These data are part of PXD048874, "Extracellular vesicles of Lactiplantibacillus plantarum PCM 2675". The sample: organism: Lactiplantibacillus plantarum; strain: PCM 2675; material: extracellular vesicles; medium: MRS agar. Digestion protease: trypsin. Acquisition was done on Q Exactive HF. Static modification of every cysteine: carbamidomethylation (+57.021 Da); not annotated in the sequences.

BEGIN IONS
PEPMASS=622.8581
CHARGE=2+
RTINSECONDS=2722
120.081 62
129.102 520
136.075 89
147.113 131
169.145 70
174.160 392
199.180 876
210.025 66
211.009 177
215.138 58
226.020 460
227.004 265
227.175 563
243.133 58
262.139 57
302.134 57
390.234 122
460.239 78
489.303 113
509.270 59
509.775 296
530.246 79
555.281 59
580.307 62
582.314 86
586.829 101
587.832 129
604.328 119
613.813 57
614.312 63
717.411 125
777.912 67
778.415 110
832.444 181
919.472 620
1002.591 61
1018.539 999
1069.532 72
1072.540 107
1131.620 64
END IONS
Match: LIVSDLDVKDK
Assignment confidence: 99%
PTMs: none
Monoisotopic mass: 1243.7024 Da
Backbone bonds with an ion: 10 of 10
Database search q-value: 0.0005
Observed mass: 1243.702 Da
Peak annotations: y1-H2O = 129.102; y1 = 147.113; a2 = 199.180; b2 = 227.175; y2 = 262.139; internal VSD = 302.134; y3 = 390.234; y8²⁺ = 460.239; y4 = 489.303; y9²⁺ = 509.775; y5 = 604.328; y6 = 717.411; y7 = 832.444; y8 = 919.472; y9 = 1018.539; y10 = 1131.620